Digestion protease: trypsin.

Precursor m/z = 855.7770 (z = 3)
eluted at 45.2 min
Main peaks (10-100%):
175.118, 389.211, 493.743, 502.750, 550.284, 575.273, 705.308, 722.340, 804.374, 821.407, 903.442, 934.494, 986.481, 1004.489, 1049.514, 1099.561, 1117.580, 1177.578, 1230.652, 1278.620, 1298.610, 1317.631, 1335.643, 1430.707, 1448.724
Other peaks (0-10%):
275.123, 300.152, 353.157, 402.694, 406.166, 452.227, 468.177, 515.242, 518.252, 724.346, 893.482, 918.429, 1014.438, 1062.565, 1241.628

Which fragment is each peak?
- y1, 175.12
- y3, 389.21
- y4, 518.25
- y5, 575.27
- y6, 722.34
- y7, 821.41
- y8, 934.49
- y9, 1049.51
- y10, 1177.58
- y11, 1278.62
- y12, 1335.64
- y13, 1448.72
- b2, 275.12
- b3, 406.17
- b6, 705.31
- b6 2+, 353.16
- b7, 804.37
- b7 2+, 402.69
- b8, 903.44
- b8 2+, 452.23
- b9, 1004.49
- b9 2+, 502.75
- b10, 1117.58
- b11, 1230.65
- y12-H2O, 1317.63
- y13-H2O, 1430.71
- b9-H2O, 986.48
- b9-H2O 2+, 493.74
- b10-H2O, 1099.56
- b10-H2O 2+, 550.28
- int LAD, 300.15

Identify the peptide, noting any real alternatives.
* HHMLADVVTIIGTQDIVFGEVDR (firm)

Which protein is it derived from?
NADH dehydrogenase [ubiquinone] iron-sulfur protein 2 (NAD7, P93306), residues 372 to 394; it is shared, with other genes numbering 1.

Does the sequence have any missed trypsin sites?
Missed sites: 0.